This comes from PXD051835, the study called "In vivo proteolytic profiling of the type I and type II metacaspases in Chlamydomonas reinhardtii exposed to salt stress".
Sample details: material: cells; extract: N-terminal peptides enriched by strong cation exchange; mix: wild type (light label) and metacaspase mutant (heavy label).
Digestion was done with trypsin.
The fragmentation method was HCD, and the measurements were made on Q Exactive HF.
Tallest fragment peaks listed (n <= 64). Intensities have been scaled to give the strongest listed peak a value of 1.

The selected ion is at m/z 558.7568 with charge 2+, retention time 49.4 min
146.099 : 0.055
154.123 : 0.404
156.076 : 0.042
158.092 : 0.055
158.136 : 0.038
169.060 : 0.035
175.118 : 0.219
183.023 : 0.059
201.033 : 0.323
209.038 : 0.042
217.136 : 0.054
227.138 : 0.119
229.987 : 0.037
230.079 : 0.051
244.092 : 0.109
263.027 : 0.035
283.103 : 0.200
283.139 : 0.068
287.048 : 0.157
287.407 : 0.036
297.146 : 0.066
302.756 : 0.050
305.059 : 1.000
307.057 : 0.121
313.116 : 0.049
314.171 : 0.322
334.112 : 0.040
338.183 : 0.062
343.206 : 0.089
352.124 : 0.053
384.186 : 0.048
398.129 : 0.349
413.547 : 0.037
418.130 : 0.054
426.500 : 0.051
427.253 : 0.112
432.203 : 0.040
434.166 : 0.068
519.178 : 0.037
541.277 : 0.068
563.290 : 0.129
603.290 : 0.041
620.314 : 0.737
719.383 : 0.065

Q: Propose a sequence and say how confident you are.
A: (pyro)-QGNDVGPQYR
Confidence: 0.99

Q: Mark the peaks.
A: 175.118: y1 | 338.183: y2 | 563.290: y4 | 620.314: y5 | 719.383: y6 | 169.060: b2 | 283.103: b3 | 398.129: b4 | 158.092: y1-NH3 | 603.290: y5-NH3 | 283.139: internal GPQ

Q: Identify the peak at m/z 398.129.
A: m/z 398.129 corresponds to b4, i.e. the first 4 residues (QGND), charge 1+.

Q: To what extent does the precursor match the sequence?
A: Calculation gives m/z 558.7571, hence an error of -0.5 ppm.